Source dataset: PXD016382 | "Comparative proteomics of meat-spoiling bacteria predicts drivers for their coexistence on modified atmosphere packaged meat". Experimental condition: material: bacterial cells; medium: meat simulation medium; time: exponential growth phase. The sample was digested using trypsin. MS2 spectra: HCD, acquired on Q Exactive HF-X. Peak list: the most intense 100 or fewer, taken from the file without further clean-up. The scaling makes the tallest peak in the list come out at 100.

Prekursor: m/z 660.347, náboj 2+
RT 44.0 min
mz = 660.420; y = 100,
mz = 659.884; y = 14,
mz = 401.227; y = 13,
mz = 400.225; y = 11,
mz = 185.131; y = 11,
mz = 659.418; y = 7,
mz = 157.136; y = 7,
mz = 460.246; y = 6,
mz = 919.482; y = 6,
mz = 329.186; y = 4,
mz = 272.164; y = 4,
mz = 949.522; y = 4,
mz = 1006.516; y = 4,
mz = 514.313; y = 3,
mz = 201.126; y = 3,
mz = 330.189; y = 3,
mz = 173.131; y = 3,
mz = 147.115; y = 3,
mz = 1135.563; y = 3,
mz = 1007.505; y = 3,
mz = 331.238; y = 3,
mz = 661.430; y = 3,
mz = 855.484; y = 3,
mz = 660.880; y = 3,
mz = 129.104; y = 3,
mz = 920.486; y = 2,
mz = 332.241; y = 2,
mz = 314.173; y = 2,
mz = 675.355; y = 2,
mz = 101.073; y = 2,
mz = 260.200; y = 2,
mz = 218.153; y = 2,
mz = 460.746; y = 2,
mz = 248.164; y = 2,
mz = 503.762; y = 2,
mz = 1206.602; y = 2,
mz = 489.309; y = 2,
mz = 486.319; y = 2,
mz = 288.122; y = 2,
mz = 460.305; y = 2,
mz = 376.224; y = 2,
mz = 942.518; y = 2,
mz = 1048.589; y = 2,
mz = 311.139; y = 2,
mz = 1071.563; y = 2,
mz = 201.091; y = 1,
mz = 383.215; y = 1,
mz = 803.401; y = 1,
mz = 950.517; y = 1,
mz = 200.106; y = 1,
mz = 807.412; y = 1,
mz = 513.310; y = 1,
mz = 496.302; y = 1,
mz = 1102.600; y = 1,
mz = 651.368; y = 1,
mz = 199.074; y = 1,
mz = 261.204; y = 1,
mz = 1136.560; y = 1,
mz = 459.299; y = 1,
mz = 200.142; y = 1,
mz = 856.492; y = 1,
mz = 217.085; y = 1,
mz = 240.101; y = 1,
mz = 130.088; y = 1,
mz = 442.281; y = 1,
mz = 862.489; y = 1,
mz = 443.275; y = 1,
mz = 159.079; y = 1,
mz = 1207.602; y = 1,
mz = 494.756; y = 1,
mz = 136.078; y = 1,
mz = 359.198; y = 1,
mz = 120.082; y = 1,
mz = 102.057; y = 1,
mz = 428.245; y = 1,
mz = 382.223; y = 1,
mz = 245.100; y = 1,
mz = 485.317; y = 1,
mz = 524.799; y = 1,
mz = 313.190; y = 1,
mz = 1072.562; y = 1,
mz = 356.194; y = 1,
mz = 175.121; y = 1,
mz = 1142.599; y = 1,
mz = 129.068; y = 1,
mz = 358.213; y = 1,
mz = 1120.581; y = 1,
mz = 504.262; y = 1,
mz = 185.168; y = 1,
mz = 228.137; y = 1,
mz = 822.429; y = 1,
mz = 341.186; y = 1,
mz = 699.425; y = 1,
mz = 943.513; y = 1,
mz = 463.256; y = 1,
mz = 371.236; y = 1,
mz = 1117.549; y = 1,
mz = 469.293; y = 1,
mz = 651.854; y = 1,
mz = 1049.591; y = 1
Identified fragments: 185.13 = b2 | 157.14 = a2 | 460.25 = y7^2 | 919.48 = y7 | 1006.52 = y8 | 147.12 = y1 | 1135.56 = y9 | 855.48 = y7-CH4SO | 129.10 = y1-H2O | 920.49 = y7 M+1 | 314.17 = b3 | 101.07 = Q immonium | 460.75 = y7^2 M+1 | 248.16 = y2 | 503.76 = y8^2 | 1206.60 = y10 | 489.31 = y4 | 288.12 = AES internal | 376.22 = y3 | 942.52 = y8-CH4SO | 1071.56 = y9-CH4SO | 1136.56 = y9 M+1 | 856.49 = y7-CH4SO M+1 | 130.09 = y1-NH3 | 1207.60 = y10 M+1 | 494.76 = y8-H2O^2 | 359.20 = y3-NH3 | 102.06 = E immonium | 428.25 = y7-CH4SO^2 | 1072.56 = y9-CH4SO M+1 | 1142.60 = y10-CH4SO | 358.21 = y3-H2O | 504.26 = y8^2 M+1 | 822.43 = y6 | 943.51 = y8-CH4SO M+1 | 1117.55 = y9-H2O
What it could be:
1. IAESPM(ox)WLQTK	99%
Modified residues: oxidation on M6
Formula: C59H94N14O18S
Monoisotopic mass: 1318.6591 Da
Cleavages seen: 9 of 10
Protein: Phenylalanine--tRNA ligase beta subunit (pheT, A0AAW9K3W0)
Species: Carnobacterium maltaromaticum